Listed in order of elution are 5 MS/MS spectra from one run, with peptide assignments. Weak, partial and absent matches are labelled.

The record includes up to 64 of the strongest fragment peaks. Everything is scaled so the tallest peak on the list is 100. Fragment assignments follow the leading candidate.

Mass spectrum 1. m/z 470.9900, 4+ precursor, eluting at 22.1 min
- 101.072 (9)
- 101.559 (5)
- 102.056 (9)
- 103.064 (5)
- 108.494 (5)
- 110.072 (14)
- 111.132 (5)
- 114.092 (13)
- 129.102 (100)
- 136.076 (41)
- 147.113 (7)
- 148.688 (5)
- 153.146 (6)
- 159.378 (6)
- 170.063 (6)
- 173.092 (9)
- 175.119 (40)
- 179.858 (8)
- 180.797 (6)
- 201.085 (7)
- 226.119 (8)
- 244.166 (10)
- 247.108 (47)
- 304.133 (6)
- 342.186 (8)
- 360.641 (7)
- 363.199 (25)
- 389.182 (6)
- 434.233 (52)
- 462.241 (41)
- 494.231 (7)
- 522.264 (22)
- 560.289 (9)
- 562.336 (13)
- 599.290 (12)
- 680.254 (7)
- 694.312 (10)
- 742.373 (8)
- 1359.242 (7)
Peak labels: none made
Call: unassigned
Observed mass: 1879.931 Da

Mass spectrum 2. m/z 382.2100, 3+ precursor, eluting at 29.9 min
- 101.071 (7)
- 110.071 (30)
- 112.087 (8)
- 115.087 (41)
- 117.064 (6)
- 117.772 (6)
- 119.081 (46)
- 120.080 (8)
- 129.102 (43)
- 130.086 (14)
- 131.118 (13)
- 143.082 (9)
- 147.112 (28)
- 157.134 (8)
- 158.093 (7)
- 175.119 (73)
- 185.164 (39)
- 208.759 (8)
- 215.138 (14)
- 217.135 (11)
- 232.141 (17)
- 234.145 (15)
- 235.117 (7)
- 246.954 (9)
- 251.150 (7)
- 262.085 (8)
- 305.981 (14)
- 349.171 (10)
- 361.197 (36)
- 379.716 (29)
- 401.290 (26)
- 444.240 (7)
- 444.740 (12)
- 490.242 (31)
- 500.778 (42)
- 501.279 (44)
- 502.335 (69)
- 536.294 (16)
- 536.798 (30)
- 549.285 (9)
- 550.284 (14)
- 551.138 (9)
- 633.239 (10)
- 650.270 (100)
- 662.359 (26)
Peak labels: none made
Call: no reliable match
Observed mass: 1143.608 Da

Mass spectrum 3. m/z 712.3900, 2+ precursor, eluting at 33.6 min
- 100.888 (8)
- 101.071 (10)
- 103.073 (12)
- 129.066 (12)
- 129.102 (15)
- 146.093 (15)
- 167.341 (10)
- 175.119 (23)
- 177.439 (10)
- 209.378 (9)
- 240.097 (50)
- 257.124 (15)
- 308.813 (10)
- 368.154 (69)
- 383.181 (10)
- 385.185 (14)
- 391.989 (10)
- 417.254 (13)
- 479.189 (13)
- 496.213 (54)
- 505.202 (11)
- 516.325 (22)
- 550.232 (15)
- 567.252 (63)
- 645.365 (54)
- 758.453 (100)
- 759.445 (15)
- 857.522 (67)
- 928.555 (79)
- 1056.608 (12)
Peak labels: none made
Call: none found
Observed mass: 1422.765 Da

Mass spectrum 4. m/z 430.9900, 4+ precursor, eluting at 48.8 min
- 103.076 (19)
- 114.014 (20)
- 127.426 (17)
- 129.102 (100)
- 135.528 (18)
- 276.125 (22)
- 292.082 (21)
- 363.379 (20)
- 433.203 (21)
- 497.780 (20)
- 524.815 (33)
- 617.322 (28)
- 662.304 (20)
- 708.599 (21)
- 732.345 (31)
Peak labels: y3 = 433.203 | y5 = 617.322 | y6 = 732.345
Call: KNPIAKIHSDLAEER
Conf.: 0.60
Close rivals: nothing close
Observed mass: 1719.931 Da

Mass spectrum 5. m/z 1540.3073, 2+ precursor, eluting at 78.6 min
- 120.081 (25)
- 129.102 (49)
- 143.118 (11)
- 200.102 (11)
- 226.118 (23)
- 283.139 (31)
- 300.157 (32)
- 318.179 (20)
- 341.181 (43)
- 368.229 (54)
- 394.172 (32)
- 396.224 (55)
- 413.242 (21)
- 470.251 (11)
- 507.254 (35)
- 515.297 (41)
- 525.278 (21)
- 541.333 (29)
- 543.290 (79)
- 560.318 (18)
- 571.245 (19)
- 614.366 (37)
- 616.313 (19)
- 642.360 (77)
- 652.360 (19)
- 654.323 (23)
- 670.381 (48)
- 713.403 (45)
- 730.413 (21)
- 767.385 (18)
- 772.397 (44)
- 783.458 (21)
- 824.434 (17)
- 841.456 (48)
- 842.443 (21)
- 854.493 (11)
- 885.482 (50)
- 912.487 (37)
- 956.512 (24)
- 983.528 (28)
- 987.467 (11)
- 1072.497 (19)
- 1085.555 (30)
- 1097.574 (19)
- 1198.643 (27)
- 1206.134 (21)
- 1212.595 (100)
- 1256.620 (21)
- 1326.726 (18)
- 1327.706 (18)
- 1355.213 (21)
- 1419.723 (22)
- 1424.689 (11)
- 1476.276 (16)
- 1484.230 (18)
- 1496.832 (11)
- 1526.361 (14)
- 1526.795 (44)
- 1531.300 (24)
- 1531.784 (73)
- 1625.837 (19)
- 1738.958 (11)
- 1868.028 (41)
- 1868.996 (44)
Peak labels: none made
Call: unassigned
Observed mass: 3078.600 Da

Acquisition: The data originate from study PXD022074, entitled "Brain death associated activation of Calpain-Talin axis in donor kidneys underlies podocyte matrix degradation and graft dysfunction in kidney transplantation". The biological material was derived from Homo sapiens. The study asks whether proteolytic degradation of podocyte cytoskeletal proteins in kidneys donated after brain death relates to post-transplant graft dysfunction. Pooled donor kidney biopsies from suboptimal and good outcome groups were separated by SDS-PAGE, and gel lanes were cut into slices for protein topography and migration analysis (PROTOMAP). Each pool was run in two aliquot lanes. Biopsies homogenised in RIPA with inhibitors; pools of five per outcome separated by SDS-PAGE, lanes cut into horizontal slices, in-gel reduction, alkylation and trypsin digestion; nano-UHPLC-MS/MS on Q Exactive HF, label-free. Enzyme used for proteolysis: trypsin. Data acquired on Q Exactive HF.